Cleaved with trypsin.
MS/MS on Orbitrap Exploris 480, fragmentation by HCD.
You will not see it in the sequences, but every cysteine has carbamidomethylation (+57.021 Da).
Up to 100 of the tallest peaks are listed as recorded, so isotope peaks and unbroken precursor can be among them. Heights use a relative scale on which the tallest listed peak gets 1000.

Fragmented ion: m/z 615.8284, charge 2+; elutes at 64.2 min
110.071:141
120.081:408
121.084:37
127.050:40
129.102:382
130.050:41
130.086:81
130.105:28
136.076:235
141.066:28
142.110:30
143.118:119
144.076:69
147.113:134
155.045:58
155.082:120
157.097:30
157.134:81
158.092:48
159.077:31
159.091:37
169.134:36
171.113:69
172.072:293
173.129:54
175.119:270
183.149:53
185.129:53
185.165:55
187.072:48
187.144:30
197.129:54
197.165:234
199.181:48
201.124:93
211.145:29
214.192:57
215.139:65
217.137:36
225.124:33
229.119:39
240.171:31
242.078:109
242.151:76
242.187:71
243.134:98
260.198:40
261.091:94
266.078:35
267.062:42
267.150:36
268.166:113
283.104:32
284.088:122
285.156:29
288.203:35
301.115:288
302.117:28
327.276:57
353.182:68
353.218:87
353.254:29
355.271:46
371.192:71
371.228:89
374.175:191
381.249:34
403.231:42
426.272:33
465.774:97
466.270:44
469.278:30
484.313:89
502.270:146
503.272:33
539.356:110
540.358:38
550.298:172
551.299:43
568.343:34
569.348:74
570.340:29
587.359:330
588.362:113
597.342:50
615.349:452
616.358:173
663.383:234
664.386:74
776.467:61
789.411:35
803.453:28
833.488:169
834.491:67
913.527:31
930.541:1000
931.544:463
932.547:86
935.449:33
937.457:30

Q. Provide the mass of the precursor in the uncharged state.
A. Applying (m/z − 1.00728) × 2 yields 1229.642 Da.

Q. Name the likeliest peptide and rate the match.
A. NGEPGIIFLDR
Probability: 0.99

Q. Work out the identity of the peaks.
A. 120.081: imm. F, 121.084: imm. F 13C, 144.076: a2, 155.045: b2-NH3, 158.092: y1-NH3, 172.072: b2, 175.119: y1, 268.166: int PGI, 283.104: b3-H2O, 284.088: b3-NH3, 301.115: b3, 302.117: b3 13C, 381.249: int PGII, 403.231: y3, 465.774: y8++, 550.298: y4, 551.299: y4 13C, 663.383: y5, 664.386: y5 13C, 776.467: y6, 833.488: y7, 834.491: y7 13C, 930.541: y8, 931.544: y8 13C, 932.547: y8 13C2

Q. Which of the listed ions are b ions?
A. b2 and b3.

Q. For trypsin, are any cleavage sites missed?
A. No site was missed.